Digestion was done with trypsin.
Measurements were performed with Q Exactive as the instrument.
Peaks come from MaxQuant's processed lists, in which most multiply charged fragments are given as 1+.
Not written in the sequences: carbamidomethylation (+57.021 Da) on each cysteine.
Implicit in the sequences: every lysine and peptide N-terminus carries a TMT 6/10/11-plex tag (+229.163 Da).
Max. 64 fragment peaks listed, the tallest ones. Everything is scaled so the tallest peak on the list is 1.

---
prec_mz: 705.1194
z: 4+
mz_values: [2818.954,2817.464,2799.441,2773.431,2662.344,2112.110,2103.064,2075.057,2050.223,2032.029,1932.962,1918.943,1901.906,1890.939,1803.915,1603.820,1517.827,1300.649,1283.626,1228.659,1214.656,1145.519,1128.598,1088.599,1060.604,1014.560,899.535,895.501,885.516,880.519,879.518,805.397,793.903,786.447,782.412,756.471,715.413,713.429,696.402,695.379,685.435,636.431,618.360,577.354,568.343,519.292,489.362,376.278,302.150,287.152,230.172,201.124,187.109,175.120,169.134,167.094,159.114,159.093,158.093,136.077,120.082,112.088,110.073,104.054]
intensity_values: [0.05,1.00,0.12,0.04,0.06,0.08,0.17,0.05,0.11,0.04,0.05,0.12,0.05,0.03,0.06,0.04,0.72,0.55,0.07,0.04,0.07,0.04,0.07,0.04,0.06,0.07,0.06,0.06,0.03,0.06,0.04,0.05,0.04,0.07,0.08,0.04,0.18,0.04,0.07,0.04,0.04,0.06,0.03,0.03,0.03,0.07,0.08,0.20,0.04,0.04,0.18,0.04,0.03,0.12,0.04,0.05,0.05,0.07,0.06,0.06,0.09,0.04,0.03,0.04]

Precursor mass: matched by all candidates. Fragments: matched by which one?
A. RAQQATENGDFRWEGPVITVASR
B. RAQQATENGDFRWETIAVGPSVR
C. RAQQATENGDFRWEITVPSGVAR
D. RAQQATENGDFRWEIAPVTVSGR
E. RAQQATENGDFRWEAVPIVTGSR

D; RAQQATENGDFRWEIAPVTVSGR. b and y ions with a match: 13 for A, 13 for B, 15 for C, 19 for D and 14 for E.

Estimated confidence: near certain
Fragment annotation:
112.088  imm R-17
120.082  imm F
158.093  y1-17
159.093  imm W
159.114  int(VS-28)
175.120  y1
187.109  int(VS)
201.124  int(VT)
230.172  intact tag
302.150  y3-17
519.292  y5
568.343  b3-17
618.360  y6
685.435  a4
696.402  b4-17
713.429  b4
715.413  y7
786.447  y8
793.903  b12-17^2
885.516  b6
899.535  y9
1014.560  b7
1128.598  b8
1214.656  y11
1283.626  b10-17
1300.649  b10
1517.827  y13
1603.820  b12
1803.915  y16
1890.939  a14
1901.906  b14-17
1918.943  b14
1932.962  y17
2032.029  b15
2075.057  a16
2103.064  b16
2817.464  parent